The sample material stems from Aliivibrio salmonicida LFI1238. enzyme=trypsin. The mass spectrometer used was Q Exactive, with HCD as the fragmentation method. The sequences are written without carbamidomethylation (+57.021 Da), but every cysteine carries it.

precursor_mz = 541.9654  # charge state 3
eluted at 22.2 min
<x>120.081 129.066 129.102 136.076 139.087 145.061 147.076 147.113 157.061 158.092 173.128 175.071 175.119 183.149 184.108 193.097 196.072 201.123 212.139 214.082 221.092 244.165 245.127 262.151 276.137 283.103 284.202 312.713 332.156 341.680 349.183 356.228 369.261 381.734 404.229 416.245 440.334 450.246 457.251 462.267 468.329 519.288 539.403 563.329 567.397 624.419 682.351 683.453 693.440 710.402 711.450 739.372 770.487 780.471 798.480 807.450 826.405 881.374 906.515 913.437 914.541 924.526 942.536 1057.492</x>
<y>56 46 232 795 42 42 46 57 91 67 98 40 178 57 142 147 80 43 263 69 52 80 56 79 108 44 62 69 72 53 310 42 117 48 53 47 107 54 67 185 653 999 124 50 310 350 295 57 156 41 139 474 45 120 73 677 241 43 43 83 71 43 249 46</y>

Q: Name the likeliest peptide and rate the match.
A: {"RVLVVGSSSGYGLSSR": 0.99}

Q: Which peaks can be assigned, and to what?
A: 120.081 b2-NH3++; 136.076 imm Y; 145.061 int(GS); 147.076 int(SS-CO); 157.061 int(SS-H2O); 158.092 y1-NH3; 173.128 int(LS-CO); 175.071 int(SS); 175.119 y1; 193.097 int(GY-CO); 201.123 int(LS); 221.092 int(GY); 245.127 y2-NH3; 262.151 y2; 284.202 b5++; 312.713 b6++; 332.156 y3-NH3; 341.680 y6++; 349.183 y3; 356.228 b7++; 369.261 b3; 440.334 a4; 462.267 y4; 468.329 b4; 519.288 y5; 539.403 a5; 567.397 b5; 624.419 b6; 682.351 y6; 683.453 a7; 693.440 b7-H2O; 711.450 b7; 739.372 y7; 770.487 a8; 780.471 b8-H2O; 798.480 b8; 826.405 y8; 913.437 y9; 914.541 a10; 924.526 b10-H2O; 942.536 b10; 1057.492 y11
Apparently also in the isolation window: M(+15.99)KPFIFGAR (2+), giving 276.137 b2; 450.246 y4; 563.329 y5; 710.402 y6; 807.450 y7